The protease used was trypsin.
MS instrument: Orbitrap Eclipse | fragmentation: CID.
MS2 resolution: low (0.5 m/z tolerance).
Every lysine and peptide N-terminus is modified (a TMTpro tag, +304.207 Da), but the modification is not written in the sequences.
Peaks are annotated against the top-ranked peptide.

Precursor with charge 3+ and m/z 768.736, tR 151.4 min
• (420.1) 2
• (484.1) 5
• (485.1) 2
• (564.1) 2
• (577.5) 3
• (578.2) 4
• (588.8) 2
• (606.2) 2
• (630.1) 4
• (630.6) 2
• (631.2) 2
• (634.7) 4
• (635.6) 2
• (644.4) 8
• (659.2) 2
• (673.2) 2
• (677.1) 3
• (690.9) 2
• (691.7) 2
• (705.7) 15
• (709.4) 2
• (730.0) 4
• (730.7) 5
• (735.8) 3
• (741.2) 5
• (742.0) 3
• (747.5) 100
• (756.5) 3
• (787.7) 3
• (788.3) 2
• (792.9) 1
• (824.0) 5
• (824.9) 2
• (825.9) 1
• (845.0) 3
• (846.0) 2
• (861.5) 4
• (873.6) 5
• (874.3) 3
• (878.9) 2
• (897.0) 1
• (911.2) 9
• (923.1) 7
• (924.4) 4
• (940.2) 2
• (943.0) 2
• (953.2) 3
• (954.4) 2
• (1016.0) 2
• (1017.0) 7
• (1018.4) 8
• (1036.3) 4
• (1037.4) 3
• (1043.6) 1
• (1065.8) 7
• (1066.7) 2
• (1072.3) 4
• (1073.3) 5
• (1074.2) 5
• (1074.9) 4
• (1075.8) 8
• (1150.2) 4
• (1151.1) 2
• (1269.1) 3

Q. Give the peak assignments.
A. y(4) 484.1; y(4) M+1 485.1; y(10)^2+ 577.5; y(12)^2+ 634.7; b(10)^2+ 644.4; b(4) 677.1; b(13)^2+ 787.7; b(5) 824.0; b(5) M+1 824.9; y(7) 845.0; b(15)^2+ 911.2; b(6) 923.1; y(9) 1017.0; b(7) 1036.3; b(7) M+1 1037.4; b(9) 1150.2; b(9) M+1 1151.1

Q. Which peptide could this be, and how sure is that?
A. DVTGFVLGGHGDDM(ox)VPLVR
ID confidence: almost certain

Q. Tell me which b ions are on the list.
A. b4, b5, b6, b7, b9, b10, b13 and b15.

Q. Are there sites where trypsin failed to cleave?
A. The peptide contains none.